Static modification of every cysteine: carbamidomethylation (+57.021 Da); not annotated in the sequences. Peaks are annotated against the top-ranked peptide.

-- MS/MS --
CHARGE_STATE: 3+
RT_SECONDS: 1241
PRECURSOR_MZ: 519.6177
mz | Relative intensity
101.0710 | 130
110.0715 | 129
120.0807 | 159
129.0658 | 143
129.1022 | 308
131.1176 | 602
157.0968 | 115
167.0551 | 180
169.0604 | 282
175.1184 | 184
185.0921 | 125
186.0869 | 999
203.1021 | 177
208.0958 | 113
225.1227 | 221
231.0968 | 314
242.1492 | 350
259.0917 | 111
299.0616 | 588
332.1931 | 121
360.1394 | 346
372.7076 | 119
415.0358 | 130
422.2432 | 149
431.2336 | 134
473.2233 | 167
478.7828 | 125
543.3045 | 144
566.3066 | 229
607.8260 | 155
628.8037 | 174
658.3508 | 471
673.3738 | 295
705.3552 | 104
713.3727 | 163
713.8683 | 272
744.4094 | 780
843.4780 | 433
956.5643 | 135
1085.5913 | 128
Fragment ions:
- 175.1184: y1
- 431.2336: y3
- 673.3738: y5
- 744.4094: y6
- 372.7076: y6 2+
- 843.4780: y7
- 422.2432: y7 2+
- 956.5643: y8
- 478.7828: y8 2+
- 543.3045: y9 2+
- 607.8260: y10 2+
- 658.3508: y11 2+
- 242.1492: b2
- 713.3727: y12-H2O 2+
- 713.8683: y12-NH3 2+
- 225.1227: b2-NH3
- 186.0869: int AN
- 203.1021: int TE-CO
- 231.0968: int TE
- 259.0917: int EE
- 360.1394: int TEE
- 473.2233: int TEEL
- 101.0710: imm Q
Peptide call: LQTEELVANKQQR
Reliability: 0.99
Lower-ranked matches: n/a
Theoretical neutral mass: 1555.8318 Da
Error: -0.4 ppm
Bonds covered: 9 of 12
Order taken from the database: L1-Q2, N9-K10

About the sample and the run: Taxonomy: Homo sapiens. Experimental condition: material: ejaculated spermatozoa. Fragmentation was done with HCD.